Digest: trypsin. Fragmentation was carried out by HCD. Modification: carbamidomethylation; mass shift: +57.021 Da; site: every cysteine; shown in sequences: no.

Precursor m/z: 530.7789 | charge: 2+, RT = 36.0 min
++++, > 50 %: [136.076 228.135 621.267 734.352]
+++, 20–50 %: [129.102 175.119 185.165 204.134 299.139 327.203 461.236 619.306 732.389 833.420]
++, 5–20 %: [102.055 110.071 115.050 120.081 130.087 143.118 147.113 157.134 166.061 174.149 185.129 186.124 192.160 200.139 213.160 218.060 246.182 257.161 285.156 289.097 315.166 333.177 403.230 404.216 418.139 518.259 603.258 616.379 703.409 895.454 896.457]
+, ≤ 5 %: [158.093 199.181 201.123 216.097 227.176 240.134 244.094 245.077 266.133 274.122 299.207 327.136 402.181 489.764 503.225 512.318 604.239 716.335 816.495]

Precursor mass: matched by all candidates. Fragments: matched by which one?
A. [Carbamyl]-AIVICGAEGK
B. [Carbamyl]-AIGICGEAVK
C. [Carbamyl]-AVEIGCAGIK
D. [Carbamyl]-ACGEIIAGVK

A, [Carbamyl]-AIVICGAEGK.

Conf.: confident
Annotation: 228.135 (b2); 621.267 (y6); 734.352 (y7); 833.420 (y8); 204.134 (y2); 461.236 (y5); 327.203 (b3); 185.165 (int IV-CO); 129.102 (y1-H2O); 289.097 (int CGA); 333.177 (y3); 200.139 (a2); 315.166 (y3-H2O); 147.113 (y1); 213.160 (int IV); 418.139 (int CGAE); 115.050 (b1); 218.060 (int CG); 404.216 (y4); 102.055 (immonium E); 186.124 (y2-H2O); 130.087 (y1-NH3); 603.258 (y6-H2O); 274.122 (int IC); 604.239 (y6-NH3); 402.181 (int ICGA); 716.335 (y7-H2O); 299.207 (a3)